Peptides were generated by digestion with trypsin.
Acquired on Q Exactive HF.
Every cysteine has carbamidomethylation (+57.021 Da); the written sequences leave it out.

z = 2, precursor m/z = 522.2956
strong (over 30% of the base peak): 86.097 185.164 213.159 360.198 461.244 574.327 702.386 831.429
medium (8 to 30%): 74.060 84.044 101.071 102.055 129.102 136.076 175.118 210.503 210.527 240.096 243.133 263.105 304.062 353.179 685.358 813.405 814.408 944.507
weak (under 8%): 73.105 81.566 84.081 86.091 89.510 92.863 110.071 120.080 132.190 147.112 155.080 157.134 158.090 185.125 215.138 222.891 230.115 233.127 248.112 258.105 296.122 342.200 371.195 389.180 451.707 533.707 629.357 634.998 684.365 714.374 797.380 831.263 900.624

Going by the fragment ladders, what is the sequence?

Neutral mass 1042.577 Da (precursor m/z 522.2956, 2+).

The y ladder begins at 19.018 (water plus a proton) and is read from the C-terminus:
y1 175.118: +156.100 = R
y3 360.198: +185.080 = a mass that would fit A + N, or G + Q
y4 461.244: +101.046 = T
y5 574.327: +113.083 = L/I
y6 702.386: +128.059 = Q
y7 831.429: +129.043 = E
y8 944.507: +113.078 = L/I
Last y ion to MH+: 99.08 = V

The b series goes from the N-terminus, and its starting value is a proton (1.007):
b2 213.159: +212.152 = a mass that would fit L/I + V
b3 342.200: +129.041 = E

That gives VLEQLT{185.080}R; these steps do not settle the rest. Leu and Ile weigh the same, so both are written L.

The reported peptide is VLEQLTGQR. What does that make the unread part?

Gap 185.080 -> GQ (185.080)
Calculated mass 1042.577 Da; observed 1042.577 Da.

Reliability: 99%
Matched peaks: 831.429 (y7), 86.097 (immonium L/I), 185.164 (a2), 461.244 (y4), 702.386 (y6), 574.327 (y5), 213.159 (b2), 360.198 (y3), 240.096 (internal EQ-18), 175.118 (y1), 685.358 (y6-17), 74.060 (immonium T), 84.044 (immonium E-18), 814.408 (y7-17), 944.507 (y8), 243.133 (internal LE), 101.071 (immonium Q), 102.055 (immonium E), 342.200 (b3), 258.105 (internal EQ), 215.138 (internal LT), 230.115 (internal EQ-28), 158.090 (y1-17)